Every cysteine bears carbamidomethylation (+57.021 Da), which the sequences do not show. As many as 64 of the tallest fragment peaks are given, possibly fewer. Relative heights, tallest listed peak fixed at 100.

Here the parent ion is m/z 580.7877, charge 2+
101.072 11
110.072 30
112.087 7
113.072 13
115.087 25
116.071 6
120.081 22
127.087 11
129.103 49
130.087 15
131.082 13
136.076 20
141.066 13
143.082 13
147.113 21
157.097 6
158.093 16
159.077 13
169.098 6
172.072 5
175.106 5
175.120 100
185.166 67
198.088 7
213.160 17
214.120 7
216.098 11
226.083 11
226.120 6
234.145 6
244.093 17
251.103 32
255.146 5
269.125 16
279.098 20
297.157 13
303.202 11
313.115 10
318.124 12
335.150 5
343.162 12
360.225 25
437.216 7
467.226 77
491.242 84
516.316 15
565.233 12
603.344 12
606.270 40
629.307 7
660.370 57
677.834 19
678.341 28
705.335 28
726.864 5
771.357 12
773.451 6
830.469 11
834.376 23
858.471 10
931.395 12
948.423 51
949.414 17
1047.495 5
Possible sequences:
1. IVNEVN(deam)GVCR, 0.99
Mass error: -4.1 ppm
Share of listed intensity explained: 38%
Cleavages seen: 8 of 9
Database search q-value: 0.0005
Taxon: Neurospora crassa
Peaks accounted for: 175.120 [y1] | 491.242 [y4] | 185.166 [a2] | 948.423 [y8] | 606.270 [y5] | 705.335 [y6] | 834.376 [y7] | 213.160 [b2] | 158.093 [y1-NH3] | 343.162 [internal-VNE] | 318.124 [y2-NH3] | 931.395 [y8-NH3] | 112.087 [immonium R-NH3] | 1047.495 [y9] | 335.150 [y2]

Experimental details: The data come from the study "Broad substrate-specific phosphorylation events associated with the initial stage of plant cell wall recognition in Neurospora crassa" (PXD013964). Organism of origin: Neurospora crassa. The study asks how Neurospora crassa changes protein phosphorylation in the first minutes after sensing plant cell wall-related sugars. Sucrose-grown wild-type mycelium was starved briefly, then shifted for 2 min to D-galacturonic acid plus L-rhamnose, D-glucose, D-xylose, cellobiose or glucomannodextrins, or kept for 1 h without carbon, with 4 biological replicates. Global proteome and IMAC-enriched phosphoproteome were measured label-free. Experimental condition: strain: FGSC 2489; genotype: wild type; medium: Vogel's salts, pre-grown on 2% sucrose; treatment: cellobiose; dose: 0.5%; time: 2 minute. Cleavage enzyme: trypsin. Run on Q Exactive.